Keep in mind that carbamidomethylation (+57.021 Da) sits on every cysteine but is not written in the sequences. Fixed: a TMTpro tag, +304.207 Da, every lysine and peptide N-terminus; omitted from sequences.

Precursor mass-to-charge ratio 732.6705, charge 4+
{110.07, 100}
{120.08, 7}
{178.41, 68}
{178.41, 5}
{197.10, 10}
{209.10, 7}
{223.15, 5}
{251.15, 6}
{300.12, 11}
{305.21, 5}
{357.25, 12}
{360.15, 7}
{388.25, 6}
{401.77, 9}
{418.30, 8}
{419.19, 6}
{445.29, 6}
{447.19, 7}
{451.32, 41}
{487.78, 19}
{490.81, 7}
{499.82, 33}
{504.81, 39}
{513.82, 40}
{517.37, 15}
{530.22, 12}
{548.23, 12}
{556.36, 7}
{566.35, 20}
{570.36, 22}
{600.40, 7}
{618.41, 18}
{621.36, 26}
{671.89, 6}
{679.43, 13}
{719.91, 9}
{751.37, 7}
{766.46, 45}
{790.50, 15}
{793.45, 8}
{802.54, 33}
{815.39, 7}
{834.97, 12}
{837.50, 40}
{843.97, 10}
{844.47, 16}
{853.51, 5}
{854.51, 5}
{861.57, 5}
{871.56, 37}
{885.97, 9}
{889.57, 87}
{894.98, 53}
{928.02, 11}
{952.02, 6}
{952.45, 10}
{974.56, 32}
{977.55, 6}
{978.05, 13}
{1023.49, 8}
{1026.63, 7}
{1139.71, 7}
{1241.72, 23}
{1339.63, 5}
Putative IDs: {"LVTLASHLPSDFTPAVHASLDK": 0.99}
Explained intensity: 78%
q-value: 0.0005
Protein: Hemoglobin subunit alpha (HBA, P01966)
Protein positions: 107-128
Precursor neutral mass: 2926.653 Da
Ion assignments: 110.07 [H immonium]; 120.08 [F immonium]; 209.10 [int. HA]; 223.15 [int. HL-CO]; 251.15 [int. HL]; 300.12 [int. PSD]; 305.21 [whole tag]; 418.30 [b(1)]; 447.19 [int. PSDF]; 451.32 [y(1)]; 487.78 [y(6)++]; 504.81 [b(7)-H2O++]; 513.82 [b(7)++]; 517.37 [b(2)]; 548.23 [int. PSDFT]; 566.35 [y(2)]; 570.36 [b(8)++]; 600.40 [b(3)-H2O]; 618.41 [b(3)]; 621.36 [y(9)++]; 671.89 [y(10)++]; 679.43 [y(3)]; 719.91 [b(11)++]; 766.46 [y(4)]; 793.45 [b(12)++]; 802.54 [b(5)]; 834.97 [b(13)-H2O++]; 837.50 [y(5)]; 843.97 [b(13)++]; 844.47 [b(13)++ isotope]; 861.57 [a(6)]; 871.56 [b(6)-H2O]; 885.97 [y(14)-H2O++]; 889.57 [b(6)]; 894.98 [y(14)++]; 928.02 [b(15)++]; 974.56 [y(6)]; 977.55 [b(16)++]; 978.05 [b(16)++ isotope]; 1026.63 [b(7)]; 1139.71 [b(8)]; 1241.72 [y(9)]

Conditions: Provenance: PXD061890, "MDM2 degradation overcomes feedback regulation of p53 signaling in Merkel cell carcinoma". The sample was sourced from Homo sapiens. Peptides were generated by digestion with trypsin. Acquisition details: instrument Orbitrap Fusion Lumos, fragmentation HCD.